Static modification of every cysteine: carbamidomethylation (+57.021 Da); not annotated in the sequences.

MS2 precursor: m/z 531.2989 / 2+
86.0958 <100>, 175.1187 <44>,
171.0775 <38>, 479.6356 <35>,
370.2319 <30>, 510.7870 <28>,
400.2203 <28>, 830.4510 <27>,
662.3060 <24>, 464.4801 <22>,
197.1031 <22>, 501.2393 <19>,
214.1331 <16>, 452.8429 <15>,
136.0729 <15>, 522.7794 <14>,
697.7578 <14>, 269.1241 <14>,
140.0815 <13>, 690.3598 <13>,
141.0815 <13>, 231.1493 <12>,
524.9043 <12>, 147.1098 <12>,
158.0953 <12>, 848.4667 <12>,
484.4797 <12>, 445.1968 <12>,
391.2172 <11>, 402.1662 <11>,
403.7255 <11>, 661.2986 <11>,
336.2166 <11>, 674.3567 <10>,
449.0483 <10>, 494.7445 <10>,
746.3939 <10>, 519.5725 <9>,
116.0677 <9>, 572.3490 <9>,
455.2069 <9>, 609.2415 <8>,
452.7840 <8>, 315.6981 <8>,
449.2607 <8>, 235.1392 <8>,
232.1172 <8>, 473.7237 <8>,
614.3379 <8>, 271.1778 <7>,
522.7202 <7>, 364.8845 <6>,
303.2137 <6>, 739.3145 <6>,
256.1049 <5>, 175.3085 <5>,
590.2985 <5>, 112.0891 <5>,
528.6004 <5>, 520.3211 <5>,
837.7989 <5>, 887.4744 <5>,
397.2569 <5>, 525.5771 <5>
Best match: GREFGNLIR, 95%
PTMs: none; Elemental formula: C46H76N16O13; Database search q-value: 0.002; Source protein: Cytochrome b-c1 complex subunit 8 (UQCRQ, A0A3Q2HF92); Protein positions: 103-111; Observed mass: 1060.583 Da
Peak annotations: 86.0958 [imm. L/I]; 158.0953 [y1-NH3]; 175.1187 [y1]; 197.1031 [b2-NH3]; 214.1331 [b2]; 271.1778 [y2-NH3]; 522.7794 [precursor-NH3^2]; 572.3490 [y5]; 661.2986 [b6]; 830.4510 [y7-H2O]; 848.4667 [y7]; 887.4744 [b8]

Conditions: Protein cleavage by trypsin. Ions fragmented via CID.